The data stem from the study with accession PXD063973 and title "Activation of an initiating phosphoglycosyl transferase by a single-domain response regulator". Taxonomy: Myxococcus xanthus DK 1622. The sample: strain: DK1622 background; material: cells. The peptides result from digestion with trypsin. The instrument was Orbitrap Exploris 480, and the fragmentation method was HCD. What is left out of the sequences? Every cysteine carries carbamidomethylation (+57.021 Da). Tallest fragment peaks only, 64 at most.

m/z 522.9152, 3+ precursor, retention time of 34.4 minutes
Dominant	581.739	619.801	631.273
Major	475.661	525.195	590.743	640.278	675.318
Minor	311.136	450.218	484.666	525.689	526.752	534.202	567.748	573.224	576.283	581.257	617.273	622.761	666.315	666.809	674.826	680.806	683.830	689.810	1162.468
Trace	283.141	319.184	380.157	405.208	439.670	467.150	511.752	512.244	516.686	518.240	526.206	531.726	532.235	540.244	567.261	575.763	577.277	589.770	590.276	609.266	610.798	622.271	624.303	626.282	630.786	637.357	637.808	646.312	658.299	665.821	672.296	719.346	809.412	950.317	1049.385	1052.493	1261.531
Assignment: EAQSVNEGDVLVVLG plus a calcium ion in place of two protons (+37.947 Da), site not determined
Est. probability: 40%
Next best: another sequence or form (60%)
Annotation: [(311.14, "b3-H2O+"), (809.41, "y8+"), (950.32, "b9-H2O+"), (1049.39, "b10-H2O+"), (1052.49, "y10+"), (1162.47, "b11-H2O+"), (1261.53, "b12-H2O+")]